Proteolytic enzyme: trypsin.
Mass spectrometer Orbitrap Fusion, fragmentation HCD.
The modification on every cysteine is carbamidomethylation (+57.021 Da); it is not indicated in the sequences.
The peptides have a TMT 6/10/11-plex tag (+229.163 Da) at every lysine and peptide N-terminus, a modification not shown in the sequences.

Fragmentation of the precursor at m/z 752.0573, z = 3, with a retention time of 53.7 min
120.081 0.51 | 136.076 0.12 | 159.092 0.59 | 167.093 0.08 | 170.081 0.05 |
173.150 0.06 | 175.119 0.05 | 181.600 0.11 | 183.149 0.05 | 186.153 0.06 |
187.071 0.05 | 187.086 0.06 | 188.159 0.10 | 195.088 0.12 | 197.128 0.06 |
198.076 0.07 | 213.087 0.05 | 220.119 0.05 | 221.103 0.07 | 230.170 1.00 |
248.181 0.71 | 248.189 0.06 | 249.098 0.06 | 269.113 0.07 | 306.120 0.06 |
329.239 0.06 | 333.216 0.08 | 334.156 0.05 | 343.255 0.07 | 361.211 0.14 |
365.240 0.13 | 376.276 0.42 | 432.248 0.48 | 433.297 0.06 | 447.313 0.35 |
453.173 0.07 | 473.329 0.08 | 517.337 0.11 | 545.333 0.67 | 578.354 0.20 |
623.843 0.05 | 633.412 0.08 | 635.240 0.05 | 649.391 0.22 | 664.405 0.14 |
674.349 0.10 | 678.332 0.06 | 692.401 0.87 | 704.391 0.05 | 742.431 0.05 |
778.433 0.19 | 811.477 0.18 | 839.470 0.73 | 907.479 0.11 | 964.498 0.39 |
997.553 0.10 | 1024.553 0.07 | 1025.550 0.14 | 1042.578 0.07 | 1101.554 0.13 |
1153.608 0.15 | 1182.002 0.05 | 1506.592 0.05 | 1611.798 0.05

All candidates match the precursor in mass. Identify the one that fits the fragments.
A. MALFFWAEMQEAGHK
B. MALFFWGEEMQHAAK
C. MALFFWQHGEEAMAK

Option C.

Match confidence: 99%
What each peak is:
Imm-F: 120.081
Imm-W: 159.092
int(HG-CO): 167.093
int(GE): 187.071
int(HG): 195.088
whole tag: 230.170
a1: 333.216
int(FW): 334.156
b1: 361.211
y1: 376.276
b2: 432.248
y2: 447.313
int(HGEE): 453.173
a3: 517.337
b3: 545.333
y3: 578.354
y4: 649.391
a4: 664.405
b9++: 674.349
b4: 692.401
y5: 778.433
a5: 811.477
b5: 839.470
y6: 907.479
y7: 964.498
a6: 997.553
b6: 1025.550
y8: 1101.554
b7: 1153.608